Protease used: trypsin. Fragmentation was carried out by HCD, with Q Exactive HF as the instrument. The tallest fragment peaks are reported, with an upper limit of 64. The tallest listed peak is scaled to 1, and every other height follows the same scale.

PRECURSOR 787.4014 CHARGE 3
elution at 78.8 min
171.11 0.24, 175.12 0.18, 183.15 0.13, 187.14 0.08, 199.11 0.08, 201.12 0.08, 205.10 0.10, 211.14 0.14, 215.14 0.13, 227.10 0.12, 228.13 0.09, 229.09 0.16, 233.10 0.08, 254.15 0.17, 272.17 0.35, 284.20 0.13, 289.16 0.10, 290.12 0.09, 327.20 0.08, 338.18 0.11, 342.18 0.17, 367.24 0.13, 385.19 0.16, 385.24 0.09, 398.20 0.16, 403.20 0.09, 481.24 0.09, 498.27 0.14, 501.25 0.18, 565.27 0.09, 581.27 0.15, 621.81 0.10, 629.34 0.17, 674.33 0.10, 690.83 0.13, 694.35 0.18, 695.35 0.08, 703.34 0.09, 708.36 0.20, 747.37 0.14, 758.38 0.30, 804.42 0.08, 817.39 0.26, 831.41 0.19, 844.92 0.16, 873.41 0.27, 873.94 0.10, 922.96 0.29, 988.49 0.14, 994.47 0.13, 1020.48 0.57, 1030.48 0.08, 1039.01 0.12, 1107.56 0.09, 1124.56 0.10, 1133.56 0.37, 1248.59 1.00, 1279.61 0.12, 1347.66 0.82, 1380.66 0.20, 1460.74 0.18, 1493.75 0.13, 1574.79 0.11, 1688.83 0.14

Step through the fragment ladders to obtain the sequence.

The precursor, m/z 787.4014 with charge state 3+, has neutral mass 2359.182 Da.

The y ladder begins at 19.018 (water plus a proton) and is read from the C-terminus:
y1 175.12: +156.10 = R
y2 338.18: +163.06 = Y
y3 501.25: +163.07 = Y
y4 629.34: +128.09 = K
y5 758.38: +129.04 = E
y6 873.41: +115.03 = D
y7 1020.48: +147.07 = F
y8 1133.56: +113.08 = L/I
y9 1248.59: +115.03 = D
y10 1347.66: +99.07 = V
y11 1460.74: +113.08 = L/I
y12 1574.79: +114.05 = N
y13 1688.83: +114.04 = N
From: last y ion; to: whole peptide (MH+); difference: 671.36 = an unresolved gap

b ladder (N-terminus first), start = proton (1.007):
b2 171.11: +170.10 = a mass that would fit A + V, or G + L/I
b3 284.20: +113.09 = L/I
b4 385.24: +101.04 = T

Across the two ladders, b 385.24 to the complement of y 1688.83: 287.13 = a mass that would fit M + R, or T + W

The steps fix [170.10]LT[287.13]NNLVDLFDEKYYR, where a mass stands for residues that they leave open. I and L are not distinguished.

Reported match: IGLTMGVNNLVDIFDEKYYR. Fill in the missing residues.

170.10 Da is IG, whose residues add up to 170.106.
287.13 Da is MGV, whose residues add up to 287.130.
The whole peptide comes to 2359.188 Da, against 2359.182 measured.

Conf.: very strong
Matched peaks: b2 = 171.11, y1 = 175.12, int(LT-CO) = 187.14, int(TM-CO) = 205.10, int(LT) = 215.14, int(NL) = 228.13, int(NN) = 229.09, int(TM) = 233.10, b3 = 284.20, int(TMG) = 290.12, int(NLV) = 327.20, y2 = 338.18, int(NNL) = 342.18, b4-H2O = 367.24, int(GVNN) = 385.19, b4 = 385.24, int(GLTM) = 403.20, b5-H2O = 498.27, y3 = 501.25, y4 = 629.34, y10^2+ = 674.33, y5 = 758.38, y13^2+ = 844.92, y6 = 873.41, y15^2+ = 922.96, y16^2+ = 988.49, y7 = 1020.48, y17^2+ = 1039.01, y8 = 1133.56, y9 = 1248.59, y10 = 1347.66, y11 = 1460.74, y12 = 1574.79, y13 = 1688.83